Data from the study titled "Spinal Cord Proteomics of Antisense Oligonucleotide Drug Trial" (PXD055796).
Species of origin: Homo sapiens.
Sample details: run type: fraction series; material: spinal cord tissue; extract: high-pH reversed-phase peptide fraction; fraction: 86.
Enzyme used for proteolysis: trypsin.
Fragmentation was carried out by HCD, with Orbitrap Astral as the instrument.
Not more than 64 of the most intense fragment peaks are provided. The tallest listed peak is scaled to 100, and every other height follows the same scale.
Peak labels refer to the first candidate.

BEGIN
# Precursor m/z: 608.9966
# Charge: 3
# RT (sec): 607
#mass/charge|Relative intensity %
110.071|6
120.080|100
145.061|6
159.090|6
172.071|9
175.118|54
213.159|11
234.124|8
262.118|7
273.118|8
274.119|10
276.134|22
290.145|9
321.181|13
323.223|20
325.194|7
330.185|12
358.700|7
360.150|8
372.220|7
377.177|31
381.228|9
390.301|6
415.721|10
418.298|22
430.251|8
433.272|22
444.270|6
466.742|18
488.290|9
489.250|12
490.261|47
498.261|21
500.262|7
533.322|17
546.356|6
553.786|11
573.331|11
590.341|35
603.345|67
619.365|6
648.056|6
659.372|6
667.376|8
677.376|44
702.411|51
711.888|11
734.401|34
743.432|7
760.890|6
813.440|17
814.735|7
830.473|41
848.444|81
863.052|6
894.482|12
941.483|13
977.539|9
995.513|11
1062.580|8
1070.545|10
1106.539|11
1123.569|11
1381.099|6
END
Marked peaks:
175.118,y1 +R
290.145,y2 +D
377.177,y3 +S
490.261,y4 +L
603.345,y5 +L
702.411,y6 +V
830.473,y7 +Q
977.539,y8 +F
418.298,b1 +[TMTpro]-I
533.322,b2 +D
590.341,b3 +G
677.376,b4 +S
734.401,b5 +G
848.444,b6 +N
995.513,b7 +F
1123.569,b8 +Q
273.118,y2-17
360.150,y3-17
813.440,y7-17
659.372,b4-18
1106.539,b8-17
390.301,a1
145.061,internal GS
172.071,internal GN
213.159,internal VL
234.124,internal NF-28
262.118,internal NF
276.134,internal FQ
120.080,F immonium
Candidate: [TMTpro]-IDGSGNFQVLLSDR (confidence 0.99)
Formula: C73[13C]7H130N20[15N]2O26; Mass error: -1.2 ppm; Intensity explained: 69%; Protein's organism: Homo sapiens; Observed mass: 1823.968 Da